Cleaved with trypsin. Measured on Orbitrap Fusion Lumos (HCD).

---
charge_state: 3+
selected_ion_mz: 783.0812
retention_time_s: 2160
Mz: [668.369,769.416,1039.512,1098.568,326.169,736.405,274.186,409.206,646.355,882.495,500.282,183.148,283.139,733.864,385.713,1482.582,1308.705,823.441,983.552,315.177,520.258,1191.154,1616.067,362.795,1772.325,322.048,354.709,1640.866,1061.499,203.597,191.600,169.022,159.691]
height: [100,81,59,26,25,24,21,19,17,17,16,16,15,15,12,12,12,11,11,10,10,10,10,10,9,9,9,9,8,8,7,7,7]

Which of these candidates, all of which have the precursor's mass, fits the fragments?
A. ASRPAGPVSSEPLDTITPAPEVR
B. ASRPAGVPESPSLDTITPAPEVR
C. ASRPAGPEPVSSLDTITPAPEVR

Best fit: A

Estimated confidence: 0.99
Assignments: 274.19: y2; 500.28: y4; 668.37: y6; 769.42: y7; 882.50: y8; 983.55: y9; 1098.57: y10; 1308.71: y12; 315.18: b3; 736.41: b8; 823.44: b9; 1039.51: b11; 520.26: b11^2; 326.17: y6-17^2; 646.36: y12-17^2